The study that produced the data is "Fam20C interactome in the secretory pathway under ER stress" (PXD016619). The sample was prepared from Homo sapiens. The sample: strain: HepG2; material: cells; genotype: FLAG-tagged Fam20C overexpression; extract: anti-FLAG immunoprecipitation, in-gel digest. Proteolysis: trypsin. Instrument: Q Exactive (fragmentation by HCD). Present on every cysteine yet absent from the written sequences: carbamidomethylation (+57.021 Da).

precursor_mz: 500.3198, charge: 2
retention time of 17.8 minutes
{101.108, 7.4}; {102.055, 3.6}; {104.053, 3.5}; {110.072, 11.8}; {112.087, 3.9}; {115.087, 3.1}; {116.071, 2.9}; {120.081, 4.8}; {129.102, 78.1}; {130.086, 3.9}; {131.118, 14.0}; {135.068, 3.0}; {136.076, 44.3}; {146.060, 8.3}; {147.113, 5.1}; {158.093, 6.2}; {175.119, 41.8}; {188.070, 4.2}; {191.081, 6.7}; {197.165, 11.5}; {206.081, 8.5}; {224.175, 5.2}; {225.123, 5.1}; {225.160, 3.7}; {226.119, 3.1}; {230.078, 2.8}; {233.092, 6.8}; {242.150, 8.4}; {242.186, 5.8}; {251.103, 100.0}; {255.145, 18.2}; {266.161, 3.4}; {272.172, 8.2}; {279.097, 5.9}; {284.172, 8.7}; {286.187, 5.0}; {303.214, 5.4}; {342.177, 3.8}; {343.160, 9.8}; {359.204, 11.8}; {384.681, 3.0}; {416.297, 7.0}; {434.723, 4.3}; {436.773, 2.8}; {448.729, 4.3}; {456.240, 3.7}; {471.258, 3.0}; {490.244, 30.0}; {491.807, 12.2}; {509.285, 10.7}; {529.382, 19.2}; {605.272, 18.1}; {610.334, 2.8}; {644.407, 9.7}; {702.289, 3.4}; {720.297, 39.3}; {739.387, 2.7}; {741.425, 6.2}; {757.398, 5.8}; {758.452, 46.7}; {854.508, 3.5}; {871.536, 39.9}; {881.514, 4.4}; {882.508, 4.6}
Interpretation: KLNDLIKR, very high
Modified residues: none | Elemental formula: C44H82N14O12 | Monoisotopic mass: 998.6237 Da | Bonds covered: 7 of 7 | Order not fixed by the main ion series: none
Peaks accounted for:
ion	m/z
a1	101.108
imm R-NH3	112.087
y1-NH3	158.093
y1	175.119
b2-H2O	224.175
b2-NH3	225.160
b2	242.186
y2-NH3	286.187
y2	303.214
internal-LND	343.160
y3	416.297
b4	471.258
precursor-NH3²⁺	491.807
y4	529.382
y5	644.407
y6-NH3	741.425
y6	758.452
y7-NH3	854.508
y7	871.536